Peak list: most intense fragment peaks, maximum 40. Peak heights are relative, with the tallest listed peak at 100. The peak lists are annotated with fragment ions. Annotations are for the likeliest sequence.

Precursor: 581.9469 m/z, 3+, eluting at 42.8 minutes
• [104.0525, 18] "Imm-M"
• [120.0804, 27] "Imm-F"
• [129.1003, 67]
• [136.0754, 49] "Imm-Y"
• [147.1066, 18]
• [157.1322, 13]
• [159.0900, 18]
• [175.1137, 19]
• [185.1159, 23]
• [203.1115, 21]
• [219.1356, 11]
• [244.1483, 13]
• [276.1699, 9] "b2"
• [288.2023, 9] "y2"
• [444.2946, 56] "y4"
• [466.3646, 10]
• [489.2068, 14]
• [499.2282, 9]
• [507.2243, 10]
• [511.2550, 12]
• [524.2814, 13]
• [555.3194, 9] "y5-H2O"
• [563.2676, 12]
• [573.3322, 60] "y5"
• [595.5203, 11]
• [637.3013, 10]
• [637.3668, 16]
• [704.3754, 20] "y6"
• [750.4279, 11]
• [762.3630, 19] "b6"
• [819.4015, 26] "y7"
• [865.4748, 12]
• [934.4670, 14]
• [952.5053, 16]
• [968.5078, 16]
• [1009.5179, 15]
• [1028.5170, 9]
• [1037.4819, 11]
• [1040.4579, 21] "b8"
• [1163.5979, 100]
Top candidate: FKLEEDYDMEGVLR 99%
Chemical formula: C77H118N18O26S
Theoretical neutral mass: 1742.8185 Da
Error: +0.2 ppm
Explained intensity: 38%
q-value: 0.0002
Neutral mass: 1742.819 Da

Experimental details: Proteolytic enzyme: trypsin.